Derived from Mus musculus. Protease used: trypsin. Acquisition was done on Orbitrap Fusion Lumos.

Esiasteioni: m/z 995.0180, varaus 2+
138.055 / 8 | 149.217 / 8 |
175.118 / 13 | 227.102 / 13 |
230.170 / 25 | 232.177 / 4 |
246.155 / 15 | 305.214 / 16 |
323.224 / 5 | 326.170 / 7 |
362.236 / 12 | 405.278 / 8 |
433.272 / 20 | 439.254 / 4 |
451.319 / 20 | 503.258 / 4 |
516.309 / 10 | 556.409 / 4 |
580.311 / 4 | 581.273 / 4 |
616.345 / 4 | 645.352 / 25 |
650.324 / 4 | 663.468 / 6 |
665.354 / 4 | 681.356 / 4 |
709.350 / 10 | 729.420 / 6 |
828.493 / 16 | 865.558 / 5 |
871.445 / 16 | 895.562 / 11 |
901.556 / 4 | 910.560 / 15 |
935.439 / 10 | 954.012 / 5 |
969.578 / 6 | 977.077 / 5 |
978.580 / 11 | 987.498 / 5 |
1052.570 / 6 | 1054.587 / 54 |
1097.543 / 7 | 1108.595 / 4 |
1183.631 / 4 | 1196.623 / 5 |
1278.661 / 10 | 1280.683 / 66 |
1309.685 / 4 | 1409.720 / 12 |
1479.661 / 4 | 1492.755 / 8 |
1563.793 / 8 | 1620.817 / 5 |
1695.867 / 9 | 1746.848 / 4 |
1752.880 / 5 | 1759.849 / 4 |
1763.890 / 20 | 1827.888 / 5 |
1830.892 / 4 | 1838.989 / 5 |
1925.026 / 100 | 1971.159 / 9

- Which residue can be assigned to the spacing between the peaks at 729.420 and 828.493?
  Gap of 99.073 observed, consistent with residue mass 99.068 for valine (V).

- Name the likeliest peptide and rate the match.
  (tmtpro)-GAM(ox)EPEPEVLLQEAR
Confidence in the match: 99%

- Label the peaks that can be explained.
  175.118 -> y1, 246.155 -> y2, 305.214 -> cleaved tag, 326.170 -> internal PEV, 362.236 -> b1, 405.278 -> a2, 433.272 -> b2, 439.254 -> internal PEVL, 503.258 -> y4, 516.309 -> b3-CH4SO, 580.311 -> b3, 616.345 -> y5, 645.352 -> b4-CH4SO, 665.354 -> internal PEPEVL, 681.356 -> a4, 709.350 -> b4, 729.420 -> y6, 828.493 -> y7, 871.445 -> b6-CH4SO, 935.439 -> b6, 1054.587 -> y9, 1097.543 -> b8-CH4SO, 1183.631 -> y10, 1280.683 -> y11, 1409.720 -> y12, 1492.755 -> y13-CH4SO, 1563.793 -> y14-CH4SO

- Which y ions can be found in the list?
  y1, y2, y4, y5, y6, y7, y9, y10, y11 and y12.

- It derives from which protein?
  Cytokine receptor-like factor 3 (Crlf3, Q9Z2L7), residues 3 to 17.

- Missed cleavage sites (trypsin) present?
  Missed sites: 0.